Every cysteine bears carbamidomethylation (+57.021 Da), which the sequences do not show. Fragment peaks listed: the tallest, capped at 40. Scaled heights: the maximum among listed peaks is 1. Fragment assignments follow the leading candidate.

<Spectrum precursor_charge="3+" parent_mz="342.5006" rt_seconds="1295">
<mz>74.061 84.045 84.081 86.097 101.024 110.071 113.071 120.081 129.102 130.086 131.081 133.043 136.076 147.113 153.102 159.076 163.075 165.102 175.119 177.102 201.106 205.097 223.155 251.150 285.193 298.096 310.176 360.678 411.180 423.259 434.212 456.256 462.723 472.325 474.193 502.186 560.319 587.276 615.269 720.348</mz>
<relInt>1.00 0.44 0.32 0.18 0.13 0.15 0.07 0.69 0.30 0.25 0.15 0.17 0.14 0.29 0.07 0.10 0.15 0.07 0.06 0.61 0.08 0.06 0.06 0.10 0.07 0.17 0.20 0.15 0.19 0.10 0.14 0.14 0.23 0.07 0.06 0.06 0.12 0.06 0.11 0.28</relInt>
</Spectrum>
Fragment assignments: y1++ = 74.061, imm(F) = 120.081, int. GF-CO = 177.102, imm(K-NH3) = 84.081, y1-H2O+ = 129.102, y1+ = 147.113, y5+ = 720.348, y1-NH3+ = 130.086, y7++ = 462.723, y2+ = 310.176, int. CHL = 411.180, imm(L/I) = 86.097, int. CH = 298.096, imm(C(cam)) = 133.043, imm(H) = 110.071, a2+ = 131.081, y5++ = 360.678, imm(Y) = 136.076, y6++ = 434.212, y4+ = 560.319, b2+ = 159.076, y3+ = 423.259, int. HL = 251.150, int. GF = 205.097, int. GFCH = 502.186, int. HL-CO = 223.155
Candidate: TGFCHLYK, probability 99%
Molecular formula: C47H68N12O12S
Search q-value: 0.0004
Organism: Homo sapiens
Measured neutral mass: 1024.480 Da

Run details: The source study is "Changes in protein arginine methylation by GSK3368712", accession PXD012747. The sample is from Homo sapiens. Enzyme: trypsin. Fragmentation was done with HCD.